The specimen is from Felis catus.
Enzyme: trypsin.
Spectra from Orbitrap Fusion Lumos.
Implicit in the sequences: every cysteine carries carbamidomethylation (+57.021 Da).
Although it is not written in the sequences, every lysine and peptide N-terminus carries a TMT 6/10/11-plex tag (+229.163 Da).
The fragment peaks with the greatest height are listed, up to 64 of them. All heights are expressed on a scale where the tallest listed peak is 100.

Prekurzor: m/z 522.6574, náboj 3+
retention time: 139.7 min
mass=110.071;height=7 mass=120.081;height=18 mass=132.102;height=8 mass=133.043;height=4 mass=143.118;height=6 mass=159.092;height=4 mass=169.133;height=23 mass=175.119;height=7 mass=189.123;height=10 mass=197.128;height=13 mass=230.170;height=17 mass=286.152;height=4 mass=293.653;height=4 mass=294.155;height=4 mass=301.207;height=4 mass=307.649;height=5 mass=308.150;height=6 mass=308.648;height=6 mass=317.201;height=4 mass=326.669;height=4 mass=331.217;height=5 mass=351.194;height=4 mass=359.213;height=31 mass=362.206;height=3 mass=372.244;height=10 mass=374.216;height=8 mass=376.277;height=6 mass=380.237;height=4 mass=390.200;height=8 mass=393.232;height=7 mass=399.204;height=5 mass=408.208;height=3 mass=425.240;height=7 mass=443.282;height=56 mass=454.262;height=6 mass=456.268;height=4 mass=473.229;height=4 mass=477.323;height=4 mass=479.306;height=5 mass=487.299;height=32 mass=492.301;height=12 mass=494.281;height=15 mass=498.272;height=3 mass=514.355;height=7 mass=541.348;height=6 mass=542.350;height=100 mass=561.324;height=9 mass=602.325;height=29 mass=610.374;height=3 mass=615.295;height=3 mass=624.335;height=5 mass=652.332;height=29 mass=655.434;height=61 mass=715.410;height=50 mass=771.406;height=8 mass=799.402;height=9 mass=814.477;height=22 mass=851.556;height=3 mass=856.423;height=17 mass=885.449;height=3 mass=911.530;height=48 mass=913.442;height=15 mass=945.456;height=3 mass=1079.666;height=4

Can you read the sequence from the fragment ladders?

Precursor m/z 522.6574 at 3+ works out to 1564.950 Da neutral mass.

y series, read from the C-terminus, beginning at water plus a proton (19.018):
y1 175.119: +156.101 = R
y3 374.216: +199.097 = tentatively A + Q, order unknown
y4 487.299: +113.083 = L/I
y5 602.325: +115.026 = D
y6 715.410: +113.085 = L/I
y7 814.477: +99.067 = V
y8 911.530: +97.053 = P
Final y -> MH+: 654.43 = residues not identified by this step

b series (read from the N-terminus; start 1.007, a proton):
b1 301.207: +300.200 = A with the terminal +229.16
b2 372.244: +71.037 = A
b3 443.282: +71.038 = A
b4 542.350: +99.068 = V
b5 655.434: +113.084 = L/I
b7 851.556: +196.122 = tentatively P + V, order unknown
b9 1079.666: +228.110 = tentatively D + L/I, or E + V, or M + P, order unknown

Putting the steps together: AAAVLPVLDL(199.097 Da)R. This is not a full sequence. L stands for leucine or isoleucine, which have the same mass.

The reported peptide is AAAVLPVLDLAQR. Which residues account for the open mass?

AQ accounts for the 199.097 gap (calc. 199.096).
Calculated mass 1564.950 Da; observed 1564.950 Da.

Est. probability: 0.99
Assignments: int PV-28 = 169.133; y1 = 175.119; int PV = 197.128; tag ion = 230.170; y2-17 = 286.152; b1 = 301.207; b2 = 372.244; y3 = 374.216; int PVLD = 425.240; b3 = 443.282; y8^2+ = 456.268; y4 = 487.299; a4 = 514.355; b4 = 542.350; y5 = 602.325; b5 = 655.434; y6 = 715.410; y7 = 814.477; b7 = 851.556; y8 = 911.530; b9 = 1079.666